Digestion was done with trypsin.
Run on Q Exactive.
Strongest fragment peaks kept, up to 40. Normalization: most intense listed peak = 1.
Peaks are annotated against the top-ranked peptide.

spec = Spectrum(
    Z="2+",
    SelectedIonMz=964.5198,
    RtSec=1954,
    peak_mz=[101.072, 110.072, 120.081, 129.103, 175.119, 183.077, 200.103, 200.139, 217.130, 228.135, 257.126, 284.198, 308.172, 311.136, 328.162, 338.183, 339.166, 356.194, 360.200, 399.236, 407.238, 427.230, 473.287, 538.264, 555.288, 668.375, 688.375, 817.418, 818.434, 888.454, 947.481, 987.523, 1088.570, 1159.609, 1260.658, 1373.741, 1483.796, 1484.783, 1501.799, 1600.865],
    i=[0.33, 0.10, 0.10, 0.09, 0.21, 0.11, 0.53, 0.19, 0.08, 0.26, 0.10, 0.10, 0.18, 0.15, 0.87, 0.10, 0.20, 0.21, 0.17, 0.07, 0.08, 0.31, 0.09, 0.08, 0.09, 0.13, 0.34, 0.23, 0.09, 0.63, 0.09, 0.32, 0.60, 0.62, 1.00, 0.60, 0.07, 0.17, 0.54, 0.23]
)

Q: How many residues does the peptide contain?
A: The peptide is 18 residues long.

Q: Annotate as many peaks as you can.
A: 175.119 y1 | 360.200 y3 | 473.287 y4 | 688.375 y6 | 817.418 y7 | 888.454 y8 | 987.523 y9 | 1088.570 y10 | 1159.609 y11 | 1260.658 y12 | 1373.741 y13 | 1501.799 y14 | 1600.865 y15 | 200.103 b2 | 328.162 b3 | 427.230 b4 | 555.288 b5 | 668.375 b6 | 1483.796 y14-H2O | 1484.783 y14-NH3 | 183.077 b2-NH3 | 311.136 b3-NH3 | 538.264 b5-NH3 | 399.236 a4 | 200.139 int. QV-CO | 228.135 int. QV | 257.126 int. QQ | 356.194 int. QQV | 101.072 Imm-Q

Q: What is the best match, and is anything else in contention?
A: {"AQQVQLTATVAESQLGQR": "99%"}

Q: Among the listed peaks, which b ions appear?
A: b2, b3, b4, b5 and b6.